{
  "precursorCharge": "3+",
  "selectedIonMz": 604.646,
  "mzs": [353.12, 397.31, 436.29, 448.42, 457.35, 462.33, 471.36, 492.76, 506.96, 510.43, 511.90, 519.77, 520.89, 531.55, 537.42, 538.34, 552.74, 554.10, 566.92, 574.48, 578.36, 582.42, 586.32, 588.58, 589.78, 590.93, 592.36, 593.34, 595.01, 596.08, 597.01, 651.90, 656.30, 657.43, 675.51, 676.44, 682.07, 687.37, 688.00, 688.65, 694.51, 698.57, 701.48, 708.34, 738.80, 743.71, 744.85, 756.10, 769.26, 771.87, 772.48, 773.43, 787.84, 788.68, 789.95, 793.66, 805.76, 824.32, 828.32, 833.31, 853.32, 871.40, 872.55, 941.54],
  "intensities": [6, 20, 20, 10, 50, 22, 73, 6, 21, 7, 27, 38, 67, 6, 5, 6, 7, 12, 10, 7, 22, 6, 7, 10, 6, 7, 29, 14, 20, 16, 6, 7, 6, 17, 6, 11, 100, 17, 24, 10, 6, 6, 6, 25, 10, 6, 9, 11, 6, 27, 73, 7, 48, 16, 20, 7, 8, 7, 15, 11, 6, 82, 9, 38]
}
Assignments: y3 +YSK = 397.31 | y4 +I = 510.43 | y5 +F = 657.43 | y6 +D = 772.48 | y7 +V = 871.40 | y7++ = 436.29 | y8++ +L = 492.76 | y14++ = 771.87 | b6 = 656.30 | b9 +DGL = 941.54 | b9++ = 471.36 | b10++ +V = 520.89 | b11++ +D = 578.36 | b12++ +F = 651.90 | b13++ +I = 708.34 | b14++ +Y = 789.95 | b5-NH3 = 582.42 | b9-H2O++ = 462.33 | b10-H2O++ = 511.90 | y6 isotope = 773.43 | y7 isotope = 872.55
Interpretation: LRDVN(+0.98)GDGLVDFIYSK
Estimated confidence: leaning, 80%

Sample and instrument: Species listed for the study: Bathymodiolus thermophilus and Bathymodiolus azoricus. Conditions of this sample: material: gill tissue. The peptides result from digestion with trypsin. The fragment scans are low resolution (about ±0.5 m/z).